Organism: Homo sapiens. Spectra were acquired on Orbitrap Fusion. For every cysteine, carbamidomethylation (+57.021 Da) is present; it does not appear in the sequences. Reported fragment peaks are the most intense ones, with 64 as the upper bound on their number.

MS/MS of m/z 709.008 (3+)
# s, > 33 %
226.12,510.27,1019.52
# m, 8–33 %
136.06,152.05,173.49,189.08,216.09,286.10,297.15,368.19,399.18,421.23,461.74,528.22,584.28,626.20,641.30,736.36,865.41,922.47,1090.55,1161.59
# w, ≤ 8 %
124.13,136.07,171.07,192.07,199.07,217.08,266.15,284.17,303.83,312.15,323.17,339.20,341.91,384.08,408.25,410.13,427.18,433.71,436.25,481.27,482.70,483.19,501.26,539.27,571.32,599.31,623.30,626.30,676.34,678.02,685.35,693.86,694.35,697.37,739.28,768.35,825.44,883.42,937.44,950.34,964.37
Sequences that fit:
1. SES[Phospho]LELPQAAPPQIYHEK[Label:13C(6)15N(2)] | 0.75
2. S[Phospho]ESLELPQAAPPQIYHEK[Label:13C(6)15N(2)] | 0.20
Too few site-determining ions to place the modification firmly.
Species: Homo sapiens
Peak annotations under the best match: y2 284.17; y3 421.23; y4 584.28; y5 697.37; y6 825.44; y7 922.47; y7²⁺ 461.74; y8 1019.52; y8²⁺ 510.27; y9 1090.55; y10 1161.59; y12²⁺ 693.86; b2 217.08; b3 384.08; b5 626.20; b6 739.28; b8 964.37; y2-H2O 266.15; y8-H2O²⁺ 501.26; y12-NH3²⁺ 685.35; b2-H2O 199.07; b3-H3PO4 286.10; b4-H3PO4 399.18; b5-H3PO4 528.22; b6-H3PO4 641.30; b9-H3PO4 937.44; a2 189.08; p-H3PO4³⁺ 676.34; internal-PQ 226.12; internal-PQA 297.15; internal-PPQ 323.17; internal-LPQ 339.20; internal-PQAA 368.19; internal-ES[Phospho]L 410.13; internal-PPQI 436.25; internal-PPQIY 599.31; internal-PPQIYH 736.36; internal-PQIYHE 768.35; imm(Y) 136.07; y12²⁺ iso1 694.35